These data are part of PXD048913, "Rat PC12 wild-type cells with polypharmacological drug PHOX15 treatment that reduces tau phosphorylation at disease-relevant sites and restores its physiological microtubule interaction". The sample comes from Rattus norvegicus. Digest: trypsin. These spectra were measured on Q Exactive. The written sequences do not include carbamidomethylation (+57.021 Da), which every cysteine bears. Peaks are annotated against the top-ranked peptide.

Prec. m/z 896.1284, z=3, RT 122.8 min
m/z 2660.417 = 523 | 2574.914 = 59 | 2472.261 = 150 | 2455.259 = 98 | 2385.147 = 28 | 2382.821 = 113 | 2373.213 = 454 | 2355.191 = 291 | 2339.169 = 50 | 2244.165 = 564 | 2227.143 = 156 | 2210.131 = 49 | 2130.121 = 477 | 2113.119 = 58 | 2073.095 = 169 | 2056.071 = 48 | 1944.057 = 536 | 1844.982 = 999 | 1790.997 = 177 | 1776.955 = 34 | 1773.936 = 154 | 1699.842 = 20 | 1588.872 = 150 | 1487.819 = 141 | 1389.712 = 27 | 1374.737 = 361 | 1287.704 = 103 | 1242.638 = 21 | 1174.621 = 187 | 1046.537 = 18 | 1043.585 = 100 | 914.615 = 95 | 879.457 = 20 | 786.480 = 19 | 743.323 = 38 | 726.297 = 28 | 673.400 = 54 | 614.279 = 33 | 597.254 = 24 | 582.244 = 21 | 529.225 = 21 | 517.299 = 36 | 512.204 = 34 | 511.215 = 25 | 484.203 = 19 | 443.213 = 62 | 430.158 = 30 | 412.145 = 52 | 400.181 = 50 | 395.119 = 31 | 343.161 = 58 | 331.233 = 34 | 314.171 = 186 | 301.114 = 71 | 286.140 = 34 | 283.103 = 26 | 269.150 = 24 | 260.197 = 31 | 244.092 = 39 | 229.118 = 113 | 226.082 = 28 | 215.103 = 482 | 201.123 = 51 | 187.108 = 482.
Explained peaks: y2 (260.197), y3 (331.233), y5 (517.299), y6 (673.400), y7 (786.480), y9 (1043.585), y10 (1174.621), y11 (1287.704), y12 (1374.737), y13 (1487.819), y14 (1588.872), y16 (1773.936), y17 (1844.982), y18 (1944.057), y19 (2073.095), y20 (2130.121), y21 (2244.165), y22 (2373.213), y23 (2472.261), b2 (215.103), b3 (314.171), b4 (443.213), b6 (614.279), b7 (743.323), y19-NH3 (2056.071), y20-NH3 (2113.119), y22-H2O (2355.191), y23-NH3 (2455.259), b6-NH3 (597.254), b7-NH3 (726.297), a2 (187.108), internal-LS (201.123), internal-EN-H2O (226.082), internal-VE (229.118), internal-EN (244.092), internal-ENG-H2O (283.103), internal-GEV (286.140), internal-ENG (301.114), internal-VEN (343.161), internal-VENG (400.181), internal-ENGE (430.158)
Best hit: DVVENGEVAGQTLSLMEQLRGEALK, probability 0.99
Mods: none; Error: -0.4 ppm; Observed mass: 2685.363 Da; Residues the ladder does not order: D1-V2, G10-Q11, E17-Q18, G21-E22, L24-K25